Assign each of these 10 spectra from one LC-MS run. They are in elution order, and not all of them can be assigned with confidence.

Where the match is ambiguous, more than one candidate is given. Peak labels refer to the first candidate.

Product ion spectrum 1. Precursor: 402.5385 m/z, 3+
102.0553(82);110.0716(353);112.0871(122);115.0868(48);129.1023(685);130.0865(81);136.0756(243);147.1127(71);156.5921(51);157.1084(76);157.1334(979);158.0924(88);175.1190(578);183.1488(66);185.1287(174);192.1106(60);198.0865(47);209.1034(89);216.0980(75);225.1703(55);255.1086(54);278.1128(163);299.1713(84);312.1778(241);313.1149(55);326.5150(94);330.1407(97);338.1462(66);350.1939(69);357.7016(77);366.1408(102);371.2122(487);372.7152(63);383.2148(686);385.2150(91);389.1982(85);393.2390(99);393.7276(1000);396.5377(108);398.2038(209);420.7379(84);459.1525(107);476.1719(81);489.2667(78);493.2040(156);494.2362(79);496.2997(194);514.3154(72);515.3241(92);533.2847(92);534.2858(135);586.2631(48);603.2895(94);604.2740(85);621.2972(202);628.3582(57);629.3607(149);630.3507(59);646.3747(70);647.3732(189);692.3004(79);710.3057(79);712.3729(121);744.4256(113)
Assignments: imm. E = 102.0553, imm. H = 110.0716, imm. R-NH3 = 112.0871, y2++ = 156.5921, y1-H2O = 157.1084, y1-NH3 = 158.0924, y1 = 175.1190, y3++ = 192.1106, y2 = 312.1778, y8+++ = 326.5150, a3 = 338.1462, y9+++ = 350.1939, b3 = 366.1408, y3 = 383.2148, precursor-H2O+++ = 396.5377, y7++ = 420.7379, y8++ = 489.2667, b4 = 494.2362, y4 = 496.2997, b6-H2O = 692.3004, b6 = 710.3057, y6 = 712.3729
Sequence: (fo)-EAHKSEIAHR - 75% or something else - 25%

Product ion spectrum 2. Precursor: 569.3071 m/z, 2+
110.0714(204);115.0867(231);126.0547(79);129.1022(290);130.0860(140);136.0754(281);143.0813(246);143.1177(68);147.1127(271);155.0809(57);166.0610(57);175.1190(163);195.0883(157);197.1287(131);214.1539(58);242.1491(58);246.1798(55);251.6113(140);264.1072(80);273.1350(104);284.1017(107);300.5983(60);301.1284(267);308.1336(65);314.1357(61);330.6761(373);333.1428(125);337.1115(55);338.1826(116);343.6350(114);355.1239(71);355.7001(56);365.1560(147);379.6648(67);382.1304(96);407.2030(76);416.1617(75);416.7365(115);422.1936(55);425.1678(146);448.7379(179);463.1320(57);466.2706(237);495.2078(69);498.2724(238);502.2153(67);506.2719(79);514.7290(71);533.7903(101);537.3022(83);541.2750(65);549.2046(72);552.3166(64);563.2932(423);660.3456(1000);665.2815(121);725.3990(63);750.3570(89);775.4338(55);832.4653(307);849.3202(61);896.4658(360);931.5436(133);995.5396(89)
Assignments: a2 = 115.0867, y1-H2O = 129.1022, y1-NH3 = 130.0860, b2 = 143.0813, y1 = 147.1127, a3 = 214.1539, b3 = 242.1491, y2 = 246.1798, y7-CH4SO++ = 416.7365, y7++ = 448.7379, y8-CH4SO++ = 466.2706, y8++ = 498.2724, y9++ = 533.7903, y5 = 725.3990, y7-CH4SO = 832.4653, y7 = 896.4658, y8 = 995.5396
Sequence: AAVGNK(cam)M(ox)FVK - 75% or something else - 25%

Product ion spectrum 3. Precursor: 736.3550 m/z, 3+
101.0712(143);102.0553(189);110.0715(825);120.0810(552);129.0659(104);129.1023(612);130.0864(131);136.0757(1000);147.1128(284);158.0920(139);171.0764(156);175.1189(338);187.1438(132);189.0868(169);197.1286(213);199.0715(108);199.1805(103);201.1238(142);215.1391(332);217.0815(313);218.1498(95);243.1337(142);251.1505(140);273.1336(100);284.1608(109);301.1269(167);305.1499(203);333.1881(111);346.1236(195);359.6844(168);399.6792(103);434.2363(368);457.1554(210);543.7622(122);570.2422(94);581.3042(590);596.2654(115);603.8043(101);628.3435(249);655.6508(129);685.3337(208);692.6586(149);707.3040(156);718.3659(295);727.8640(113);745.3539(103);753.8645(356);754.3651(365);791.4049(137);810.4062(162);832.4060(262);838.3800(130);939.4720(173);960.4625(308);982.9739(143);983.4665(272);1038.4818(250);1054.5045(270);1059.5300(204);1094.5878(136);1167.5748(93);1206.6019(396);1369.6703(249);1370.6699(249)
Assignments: imm. Q = 101.0712, imm. E = 102.0553, imm. H = 110.0715, imm. F = 120.0810, imm. Y = 136.0757, y1-NH3 = 158.0920, internal TS-H2O = 171.0764, y1 = 175.1189, internal TS = 189.0868, internal SE-H2O = 199.0715, a2 = 215.1391, internal SE = 217.0815, b2 = 243.1337, internal LH = 251.1505, internal HY-CO = 273.1336, internal HY = 301.1269, y3 = 333.1881, internal SEE = 346.1236, y6++ = 359.6844, y4 = 434.2363, b5-H2O = 570.2422, y5 = 581.3042, y10++ = 603.8043, y16+++ = 655.6508, y11++ = 685.3337, y6 = 718.3659, b12++ = 745.3539, y12++ = 753.8645, y12++ iso1 = 754.3651, y13++ = 810.4062, y7 = 832.4060, y8 = 960.4625, y16++ = 982.9739, y9 = 1059.5300, y10 = 1206.6019, y11 = 1369.6703, y11 iso1 = 1370.6699
Sequence: (fo)-ITSEELHYFVQNHFTSAR - 35% or IT(fo)SEELHYFVQNHFTSAR - 10% or ITS(fo)EELHYFVQNHFTSAR - 10% or something else - 45%

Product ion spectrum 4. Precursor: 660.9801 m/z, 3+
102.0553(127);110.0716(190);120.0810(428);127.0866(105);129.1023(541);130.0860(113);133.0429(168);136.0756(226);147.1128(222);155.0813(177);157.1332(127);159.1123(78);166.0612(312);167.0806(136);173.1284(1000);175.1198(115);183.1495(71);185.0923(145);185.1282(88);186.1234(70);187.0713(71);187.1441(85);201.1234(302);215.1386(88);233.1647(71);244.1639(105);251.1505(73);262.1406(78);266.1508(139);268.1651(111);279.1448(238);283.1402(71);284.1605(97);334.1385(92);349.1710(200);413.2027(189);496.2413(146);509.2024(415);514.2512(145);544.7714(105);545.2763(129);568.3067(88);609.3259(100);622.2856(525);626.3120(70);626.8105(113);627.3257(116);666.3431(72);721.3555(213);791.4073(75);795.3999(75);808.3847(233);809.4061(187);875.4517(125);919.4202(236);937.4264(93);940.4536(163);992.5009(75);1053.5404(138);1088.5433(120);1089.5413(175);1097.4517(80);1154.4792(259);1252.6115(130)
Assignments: imm. E = 102.0553, y1-H2O = 129.1023, y1-NH3 = 130.0860, imm. C(cam) = 133.0429, y1 = 147.1128, a2 = 173.1284, b2 = 201.1234, y2 = 262.1406, internal PSV-H2O = 266.1508, internal PSV = 284.1605, y3 = 349.1710, internal PSVE = 413.2027, y4 = 509.2024, internal PSVET = 514.2512, y5 = 622.2856, y6 = 721.3555, y7 = 808.3847, y8-H2O = 919.4202, y8 = 937.4264, y9 = 1097.4517, y10 = 1154.4792
Sequence: SLPSVETLGC(cam)T(fo)SVIC(cam)SDK - 85% or something else - 15%
Modified residues: carbamidomethylation on C10, formylation on T11 and carbamidomethylation on C15
Chemical formula: C81H137N21O32S2
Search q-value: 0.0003

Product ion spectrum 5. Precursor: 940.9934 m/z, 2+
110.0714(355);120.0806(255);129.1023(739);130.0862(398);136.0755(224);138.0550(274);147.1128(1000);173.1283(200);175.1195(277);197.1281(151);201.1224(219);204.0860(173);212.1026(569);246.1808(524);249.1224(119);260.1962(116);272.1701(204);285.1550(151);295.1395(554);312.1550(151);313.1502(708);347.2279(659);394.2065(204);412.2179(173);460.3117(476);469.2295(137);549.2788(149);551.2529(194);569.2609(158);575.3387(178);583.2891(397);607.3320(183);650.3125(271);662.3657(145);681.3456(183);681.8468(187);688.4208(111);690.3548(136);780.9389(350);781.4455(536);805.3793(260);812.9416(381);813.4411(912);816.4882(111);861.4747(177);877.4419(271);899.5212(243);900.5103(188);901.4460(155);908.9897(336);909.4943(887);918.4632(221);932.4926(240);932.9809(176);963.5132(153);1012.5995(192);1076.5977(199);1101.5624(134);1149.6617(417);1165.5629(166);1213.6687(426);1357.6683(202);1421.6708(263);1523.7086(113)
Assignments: imm. H = 110.0714, y1-H2O = 129.1023, y1-NH3 = 130.0862, y1 = 147.1128, y2 = 246.1808, internal PNT-H2O = 295.1395, internal PNT = 313.1502, y3 = 347.2279, internal VPNT = 412.2179, y4 = 460.3117, internal PNTVH = 549.2788, b5-H2O = 551.2529, b5 = 569.2609, y5 = 575.3387, y10++ = 607.3320, b6-H2O = 650.3125, y6 = 688.4208, y14-CH4SO++ = 780.9389, y14-CH4SO++ iso1 = 781.4455, b7 = 805.3793, y14++ = 812.9416, y7 = 816.4882, y8-CH4SO = 899.5212, b8-NH3 = 901.4460, precursor-CH4SO++ = 908.9897, b8 = 918.4632, y8 = 963.5132, y9-CH4SO = 1012.5995, y9 = 1076.5977, y10-CH4SO = 1149.6617, y10 = 1213.6687, b12-CH4SO = 1357.6683, b12 = 1421.6708
Sequence: (fo)-EVPNTVHLM(ox)QLDITVK - 85% or something else - 15%
Modified residues: formylation on the N-terminus and oxidation on M9
Chemical formula: C82H137N21O27S
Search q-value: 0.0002
Source protein: NADH dehydrogenase [ubiquinone] 1 alpha subcomplex subunit 6 (Ndufa6, Q9CQZ5)
Protein positions: 45-60

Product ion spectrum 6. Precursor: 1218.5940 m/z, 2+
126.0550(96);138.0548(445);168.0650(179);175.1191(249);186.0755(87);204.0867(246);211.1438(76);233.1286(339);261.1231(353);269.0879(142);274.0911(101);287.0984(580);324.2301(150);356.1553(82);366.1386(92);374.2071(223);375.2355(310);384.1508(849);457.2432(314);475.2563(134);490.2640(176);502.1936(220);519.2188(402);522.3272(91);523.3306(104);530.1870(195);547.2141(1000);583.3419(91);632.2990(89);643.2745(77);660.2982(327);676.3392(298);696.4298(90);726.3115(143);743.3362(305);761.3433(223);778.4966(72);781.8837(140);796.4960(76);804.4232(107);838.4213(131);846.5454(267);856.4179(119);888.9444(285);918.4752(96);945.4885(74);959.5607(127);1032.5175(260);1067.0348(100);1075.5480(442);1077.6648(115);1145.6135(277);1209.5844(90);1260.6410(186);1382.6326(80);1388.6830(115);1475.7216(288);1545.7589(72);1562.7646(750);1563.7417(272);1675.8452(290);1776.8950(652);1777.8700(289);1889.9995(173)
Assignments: y1 = 175.1191, internal PY-CO = 233.1286, internal PY = 261.1231, b3-H2O = 269.0879, b3 = 287.0984, a4 = 356.1553, b4-H2O = 366.1386, internal PYI = 374.2071, y3 = 375.2355, b4 = 384.1508, internal PYIT = 475.2563, y4 = 490.2640, a5 = 519.2188, b5-NH3 = 530.1870, b5 = 547.2141, a6 = 632.2990, b6-NH3 = 643.2745, b6 = 660.2982, y5 = 676.3392, b7-H2O = 743.3362, b7 = 761.3433, y13++ = 781.8837, y6 = 804.4232, y14++ = 838.4213, b8-H2O = 856.4179, y15++ = 888.9444, y7 = 918.4752, y16++ = 945.4885, y8 = 1032.5175, y18-NH3++ = 1067.0348, y18++ = 1075.5480, y9 = 1145.6135, precursor-H2O++ = 1209.5844, y10 = 1260.6410, y11 = 1388.6830, y12 = 1475.7216, y13-NH3 = 1545.7589, y13 = 1562.7646, y14 = 1675.8452, y15 = 1776.8950, y16 = 1889.9995
Sequence: (fo)-SGNPYITLSSQDINNKWDTVR - 75% or S(fo)GNPYITLSSQDINNKWDTVR - 10% or something else - 15%
Source protein: Alpha-actinin-3 (Actn3, O88990)
Protein positions: 601-621

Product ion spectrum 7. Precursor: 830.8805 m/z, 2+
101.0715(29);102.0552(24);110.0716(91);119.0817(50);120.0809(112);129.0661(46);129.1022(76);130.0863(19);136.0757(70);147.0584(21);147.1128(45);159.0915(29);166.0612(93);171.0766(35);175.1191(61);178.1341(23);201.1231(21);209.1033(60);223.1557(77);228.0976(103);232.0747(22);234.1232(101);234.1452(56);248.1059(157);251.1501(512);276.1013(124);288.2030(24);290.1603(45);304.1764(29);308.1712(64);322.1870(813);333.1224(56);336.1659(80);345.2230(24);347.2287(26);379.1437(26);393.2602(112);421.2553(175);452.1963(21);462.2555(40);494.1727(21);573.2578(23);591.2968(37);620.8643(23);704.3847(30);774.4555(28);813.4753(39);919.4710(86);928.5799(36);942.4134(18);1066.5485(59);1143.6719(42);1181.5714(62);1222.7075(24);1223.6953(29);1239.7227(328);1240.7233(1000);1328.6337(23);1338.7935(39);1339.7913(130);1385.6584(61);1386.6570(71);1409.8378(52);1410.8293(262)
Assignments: imm. E = 102.0552, imm. F = 120.0809, y1-H2O = 129.1022, y1-NH3 = 130.0863, y1 = 147.1128, y2 = 234.1452, a2 = 248.1059, b2 = 276.1013, b3 = 333.1224, y3 = 347.2287, y4 = 462.2555, y5 = 591.2968, y6 = 704.3847, y9 = 919.4710, y10 = 1066.5485, y11 = 1181.5714, y12 = 1328.6337, y13 = 1385.6584, y13 iso1 = 1386.6570
Sequence: TC(pam)GFDFSGALEDISK - 75% or something else - 25%

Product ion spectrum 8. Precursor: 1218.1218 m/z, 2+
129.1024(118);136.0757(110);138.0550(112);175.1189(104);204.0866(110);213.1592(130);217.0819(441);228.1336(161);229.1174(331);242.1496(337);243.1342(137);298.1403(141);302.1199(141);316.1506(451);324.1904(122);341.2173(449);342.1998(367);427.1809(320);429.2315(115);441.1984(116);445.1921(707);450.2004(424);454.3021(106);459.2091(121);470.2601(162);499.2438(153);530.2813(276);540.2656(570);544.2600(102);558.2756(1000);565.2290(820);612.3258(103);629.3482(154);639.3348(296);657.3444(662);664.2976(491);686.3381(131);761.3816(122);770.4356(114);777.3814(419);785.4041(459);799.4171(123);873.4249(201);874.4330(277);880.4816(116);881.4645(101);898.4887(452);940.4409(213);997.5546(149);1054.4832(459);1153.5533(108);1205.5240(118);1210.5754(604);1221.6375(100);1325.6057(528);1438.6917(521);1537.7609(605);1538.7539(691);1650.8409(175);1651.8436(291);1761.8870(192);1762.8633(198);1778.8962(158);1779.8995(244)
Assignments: y1-H2O = 129.1024, imm. Y = 136.0757, internal LV = 213.1592, b2 = 217.0819, internal VQ = 228.1336, internal EV = 229.1174, internal QI = 242.1496, internal EL = 243.1342, b3-H2O = 298.1403, b3 = 316.1506, internal VEL-H2O = 324.1904, internal LVQ = 341.2173, internal VEL = 342.1998, b4-H2O = 427.1809, b4 = 445.1921, y3 = 450.2004, internal LVQI = 454.3021, internal ELVQ = 470.2601, a5 = 530.2813, b5-H2O = 540.2656, b5 = 558.2756, y4 = 565.2290, a6 = 629.3482, b6-H2O = 639.3348, b6 = 657.3444, y5 = 664.2976, y6 = 777.3814, b7 = 785.4041, b8-H2O = 880.4816, b8-NH3 = 881.4645, b8 = 898.4887, y7 = 940.4409, b9 = 997.5546, y8 = 1054.4832, y9 = 1153.5533, y10 = 1210.5754, y11 = 1325.6057, y12 = 1438.6917, y13 = 1537.7609, y13 iso1 = 1538.7539, y14 = 1650.8409, y14 iso1 = 1651.8436, y15-NH3 = 1761.8870, y15 = 1778.8962, y15 iso1 = 1779.8995
Sequence: SEVELVQIVIDGVNYLVDC(pam)EK - 75% or something else - 25%

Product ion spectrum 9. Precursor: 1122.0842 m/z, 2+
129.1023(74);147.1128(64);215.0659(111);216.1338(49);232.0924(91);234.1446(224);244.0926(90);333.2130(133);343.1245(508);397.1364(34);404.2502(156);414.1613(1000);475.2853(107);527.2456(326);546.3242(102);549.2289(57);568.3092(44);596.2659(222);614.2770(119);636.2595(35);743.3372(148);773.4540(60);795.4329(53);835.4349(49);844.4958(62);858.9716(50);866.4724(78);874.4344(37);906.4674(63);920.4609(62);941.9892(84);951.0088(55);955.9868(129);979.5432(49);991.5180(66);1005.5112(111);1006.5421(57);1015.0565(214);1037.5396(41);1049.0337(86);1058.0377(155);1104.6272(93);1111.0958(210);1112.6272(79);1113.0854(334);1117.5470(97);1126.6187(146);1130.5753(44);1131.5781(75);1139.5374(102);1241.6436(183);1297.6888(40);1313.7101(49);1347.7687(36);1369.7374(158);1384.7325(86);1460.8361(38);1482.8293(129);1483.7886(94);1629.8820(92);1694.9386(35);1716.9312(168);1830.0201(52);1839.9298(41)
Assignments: y1-H2O = 129.1023, y1 = 147.1128, y2-H2O = 216.1338, y2 = 234.1446, y9 = 773.4540, y10 = 844.4958, y12 = 1104.6272, y14 = 1347.7687
Sequence: MTDAAVSFAKDFLAGGVAAAISK as its M+2 isotope - 65% or something else - 35%

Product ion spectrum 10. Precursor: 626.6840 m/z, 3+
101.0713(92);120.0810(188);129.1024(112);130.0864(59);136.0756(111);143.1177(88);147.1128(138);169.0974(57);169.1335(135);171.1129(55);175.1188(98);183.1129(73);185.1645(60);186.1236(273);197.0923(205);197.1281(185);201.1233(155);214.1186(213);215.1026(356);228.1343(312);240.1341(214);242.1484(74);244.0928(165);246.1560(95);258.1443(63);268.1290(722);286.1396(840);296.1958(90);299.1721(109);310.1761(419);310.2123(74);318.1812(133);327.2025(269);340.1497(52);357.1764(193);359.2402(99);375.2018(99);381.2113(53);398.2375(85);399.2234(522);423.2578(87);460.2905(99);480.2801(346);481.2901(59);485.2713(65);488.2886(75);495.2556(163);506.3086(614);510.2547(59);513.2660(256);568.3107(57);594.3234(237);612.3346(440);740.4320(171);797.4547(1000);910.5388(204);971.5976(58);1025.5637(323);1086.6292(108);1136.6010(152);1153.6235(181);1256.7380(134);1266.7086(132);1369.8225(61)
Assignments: imm. Q = 101.0713, imm. F = 120.0810, y1-H2O = 129.1024, y1-NH3 = 130.0864, imm. Y = 136.0756, internal LG-CO = 143.1177, y1 = 147.1128, internal LG = 171.1129, internal NV-CO = 186.1236, b2-H2O = 197.0923, internal NV = 214.1186, b2 = 215.1026, internal LN = 228.1343, internal LQ = 242.1484, internal QD = 244.0928, a3 = 258.1443, b3-H2O = 268.1290, b3 = 286.1396, internal ALN = 299.1721, y2 = 310.1761, internal GLF = 318.1812, internal LNV = 327.2025, internal LQD = 357.1764, internal GLFG = 375.2018, b4-H2O = 381.2113, internal ALNV = 398.2375, b4 = 399.2234, y3 = 423.2578, y4 = 480.2801, a5 = 485.2713, b5-H2O = 495.2556, b5 = 513.2660, y10-H2O++ = 568.3107, b6-H2O = 594.3234, b6 = 612.3346, y6 = 740.4320, y7 = 797.4547, y8 = 910.5388, y9 = 1025.5637, y10-NH3 = 1136.6010, y10 = 1153.6235, y11 = 1266.7086
Sequence: (fo)-VSALNVLQDLGLFGLYK - 80% or VS(fo)ALNVLQDLGLFGLYK - 10%
Source protein: Electrogenic aspartate/glutamate antiporter SLC25A12, mitochondrial (Slc25a12, Q8BH59)
Protein positions: 466-482

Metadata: Derived from Mus musculus. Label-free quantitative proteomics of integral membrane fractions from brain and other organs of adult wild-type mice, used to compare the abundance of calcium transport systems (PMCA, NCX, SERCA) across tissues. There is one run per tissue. Conditions of this sample: genotype: wild type; material: skeletal muscle; extract: integral membrane fraction (carbonate-extracted); time: adult. Protease for the digest: trypsin.